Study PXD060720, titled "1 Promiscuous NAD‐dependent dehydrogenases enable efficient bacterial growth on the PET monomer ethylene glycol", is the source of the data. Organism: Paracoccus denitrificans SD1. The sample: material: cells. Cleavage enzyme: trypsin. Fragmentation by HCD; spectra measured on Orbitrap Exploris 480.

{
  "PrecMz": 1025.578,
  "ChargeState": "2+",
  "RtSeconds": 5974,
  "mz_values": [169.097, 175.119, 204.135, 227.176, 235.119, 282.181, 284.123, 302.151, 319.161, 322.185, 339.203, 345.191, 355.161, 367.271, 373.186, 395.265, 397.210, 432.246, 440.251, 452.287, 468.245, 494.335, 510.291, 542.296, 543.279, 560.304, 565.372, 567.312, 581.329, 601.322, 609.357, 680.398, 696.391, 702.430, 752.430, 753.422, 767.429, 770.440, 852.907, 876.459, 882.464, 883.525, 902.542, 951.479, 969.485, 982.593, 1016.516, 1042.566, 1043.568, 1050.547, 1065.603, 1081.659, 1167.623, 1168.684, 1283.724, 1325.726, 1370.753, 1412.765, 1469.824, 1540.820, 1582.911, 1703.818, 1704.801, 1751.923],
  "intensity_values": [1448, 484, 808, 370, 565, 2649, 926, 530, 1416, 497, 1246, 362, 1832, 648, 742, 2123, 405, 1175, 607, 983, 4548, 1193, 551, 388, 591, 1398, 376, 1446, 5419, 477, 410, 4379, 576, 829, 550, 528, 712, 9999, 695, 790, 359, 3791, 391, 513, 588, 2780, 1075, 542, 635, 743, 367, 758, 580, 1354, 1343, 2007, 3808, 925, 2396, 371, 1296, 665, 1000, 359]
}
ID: ADPALLVSDSVVLPIQIN[Deamidated]GK (0.98)
Modifications: deamidation on N18
Molecular formula: C92H156N22O30
Calculated mass: 2049.1358 Da
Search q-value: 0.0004
From protein: Leucine--tRNA ligase (leuS, A1B5Q5)
Organism: Paracoccus denitrificans
Precursor neutral mass: 2049.141 Da
Order taken from the database: A1-P3, P14-I15, G19-K20
Annotated peaks: 770.440 y7, 581.329 b6, 468.245 b5, 680.398 b7, 1370.753 y13, 883.525 y8, 982.593 y9, 282.181 internal-PAL, 1469.824 y14, 395.265 internal-PALL, 355.161 b4, 169.097 internal-PA, 567.312 internal-PIQIN[Deamidated], 319.161 y3, 560.304 y5, 1168.684 y11, 1283.724 y12, 1582.911 y15, 339.203 internal-PIQ, 494.335 internal-PALLV, 432.246 y4, 452.287 internal-LPIQ, 284.123 b3, 204.135 y2, 1081.659 y10, 1050.547 b11-H2O, 767.429 b8, 440.251 a5, 543.279 y5-NH3, 969.485 b10, 1167.623 b12, 753.422 y7-NH3, 951.479 b10-H2O, 397.210 internal-DPAL, 227.176 internal-LL, 882.464 b9